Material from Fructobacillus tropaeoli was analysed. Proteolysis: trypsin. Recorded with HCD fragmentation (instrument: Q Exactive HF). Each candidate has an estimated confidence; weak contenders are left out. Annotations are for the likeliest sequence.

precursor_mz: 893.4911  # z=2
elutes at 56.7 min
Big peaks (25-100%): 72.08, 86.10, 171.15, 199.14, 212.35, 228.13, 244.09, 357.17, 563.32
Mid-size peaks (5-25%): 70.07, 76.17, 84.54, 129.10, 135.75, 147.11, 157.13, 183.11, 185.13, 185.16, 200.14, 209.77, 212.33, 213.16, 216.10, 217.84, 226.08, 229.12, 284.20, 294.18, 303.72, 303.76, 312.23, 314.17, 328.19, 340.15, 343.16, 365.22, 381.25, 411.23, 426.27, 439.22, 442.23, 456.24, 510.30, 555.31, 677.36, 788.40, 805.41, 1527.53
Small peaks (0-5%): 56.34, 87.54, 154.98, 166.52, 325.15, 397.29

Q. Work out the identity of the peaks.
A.
imm P	70.07
imm V	72.08
imm L/I	86.10
y1-H2O	129.10
y1	147.11
a2	171.15
int(VL-CO)	185.16
b2	199.14
int(VL)	213.16
int(NE-CO)	216.10
int(NE-H2O)	226.08
int(LN)	228.13
int(EV)	229.12
int(NE)	244.09
y2	294.18
b3	312.23
int(NEV-H2O)	325.15
int(VDL)	328.19
int(NEV)	343.16
int(LNE)	357.17
y3	365.22
b4	426.27
int(VLNE)	456.24
b5	555.31
y5	563.32
y6	677.36
y7-NH3	788.40
y7	805.41

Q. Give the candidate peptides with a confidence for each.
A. VVLNEVDLVQNPTAFK (near certain)

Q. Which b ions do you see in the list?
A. b2, b3, b4 and b5.

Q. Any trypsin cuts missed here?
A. No missed sites.

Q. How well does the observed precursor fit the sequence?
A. Taking 893.4909 as the calculated m/z, the error equals +0.2 ppm.